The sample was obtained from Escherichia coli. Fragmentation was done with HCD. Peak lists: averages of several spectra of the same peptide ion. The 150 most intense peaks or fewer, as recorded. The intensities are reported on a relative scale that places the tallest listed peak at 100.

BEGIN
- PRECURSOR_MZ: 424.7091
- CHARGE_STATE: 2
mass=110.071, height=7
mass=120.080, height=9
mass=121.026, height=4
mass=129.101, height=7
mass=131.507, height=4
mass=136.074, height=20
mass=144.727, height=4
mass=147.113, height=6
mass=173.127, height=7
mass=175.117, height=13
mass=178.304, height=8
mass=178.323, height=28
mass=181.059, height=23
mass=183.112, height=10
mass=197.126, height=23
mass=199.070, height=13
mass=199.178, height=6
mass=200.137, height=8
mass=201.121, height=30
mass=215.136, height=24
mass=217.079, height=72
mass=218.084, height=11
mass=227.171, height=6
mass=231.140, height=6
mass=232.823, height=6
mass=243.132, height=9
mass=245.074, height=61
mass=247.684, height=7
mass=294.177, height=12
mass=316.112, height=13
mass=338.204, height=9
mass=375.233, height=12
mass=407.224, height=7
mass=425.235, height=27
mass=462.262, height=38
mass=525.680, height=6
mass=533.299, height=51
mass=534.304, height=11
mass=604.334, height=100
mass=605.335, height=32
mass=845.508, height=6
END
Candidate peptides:
1. DEAASSIR: 0.99
Mods: none
Calculated monoisotopic mass: 847.4036 Da
Intensity explained: 61%
Fragment matches:
m/z 173.127: internal-SI-CO
m/z 175.117: y1
m/z 183.112: internal-SI-H2O
m/z 201.121: internal-SI
m/z 217.079: a2
m/z 218.084: a2 13C
m/z 245.074: b2
m/z 316.112: b3
m/z 375.233: y3
m/z 462.262: y4
m/z 533.299: y5
m/z 534.304: y5 13C
m/z 604.334: y6
m/z 605.335: y6 13C